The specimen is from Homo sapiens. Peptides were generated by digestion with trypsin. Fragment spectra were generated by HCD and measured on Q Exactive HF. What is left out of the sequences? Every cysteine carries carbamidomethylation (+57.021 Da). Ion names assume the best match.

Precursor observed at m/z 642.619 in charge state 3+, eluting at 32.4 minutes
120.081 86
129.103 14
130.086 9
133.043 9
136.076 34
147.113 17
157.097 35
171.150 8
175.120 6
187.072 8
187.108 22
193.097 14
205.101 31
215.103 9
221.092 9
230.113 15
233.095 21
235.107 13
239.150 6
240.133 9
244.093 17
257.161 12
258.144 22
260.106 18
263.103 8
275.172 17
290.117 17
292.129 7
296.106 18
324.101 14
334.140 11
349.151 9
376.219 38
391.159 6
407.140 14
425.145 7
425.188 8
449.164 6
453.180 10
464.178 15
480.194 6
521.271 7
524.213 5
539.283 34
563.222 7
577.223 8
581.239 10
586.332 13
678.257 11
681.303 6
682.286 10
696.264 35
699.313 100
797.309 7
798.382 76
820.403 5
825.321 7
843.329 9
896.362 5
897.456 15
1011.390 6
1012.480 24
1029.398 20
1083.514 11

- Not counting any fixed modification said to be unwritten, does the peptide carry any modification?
  No, none.

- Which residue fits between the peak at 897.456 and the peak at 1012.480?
  The gap comes to 115.024. The residue that fits is aspartate (D), residue mass 115.027.

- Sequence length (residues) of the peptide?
  Number of residues: 16.

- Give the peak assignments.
  147.113 y1 +K
275.172 y2 +Q
376.219 y3 +T
539.283 y4 +Y
699.313 y5 +C
798.382 y6 +V
897.456 y7 +V
1012.480 y8 +D
1083.514 y9 +A
233.095 b2 +TM
290.117 b3 +G
453.180 b4 +Y
581.239 b5 +Q
696.264 b6 +D
843.329 b7 +F
1029.398 b9 +AD
129.103 y1-H2O
130.086 y1-NH3
257.161 y2-H2O
258.144 y2-NH3
521.271 y4-H2O
681.303 y5-H2O
682.286 y5-NH3
678.257 b6-H2O
825.321 b7-H2O
896.362 b8-H2O
1011.390 b9-H2O
205.101 a2
425.188 a4
187.072 int. AD
187.108 int. DV-CO
193.097 int. GY-CO
215.103 int. DV
221.092 int. GY
230.113 int. TQ
235.107 int. DF-CO
244.093 int. QD
260.106 int. VC
263.103 int. DF
292.129 int. YQ
296.106 int. CY-CO
324.101 int. CY
334.140 int. DFA
349.151 int. GYQ
391.159 int. QDF
449.164 int. DFAD
464.178 int. GYQD
480.194 int. MGYQ
120.081 imm F
133.043 imm C(cam)
136.076 imm Y

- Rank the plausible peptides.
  {"TMGYQDFADVVCYTQK": "99%"}

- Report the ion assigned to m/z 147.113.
  The identity of the m/z 147.113 peak is y1: the last residue (K), charge 1+.

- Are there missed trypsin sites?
  None present.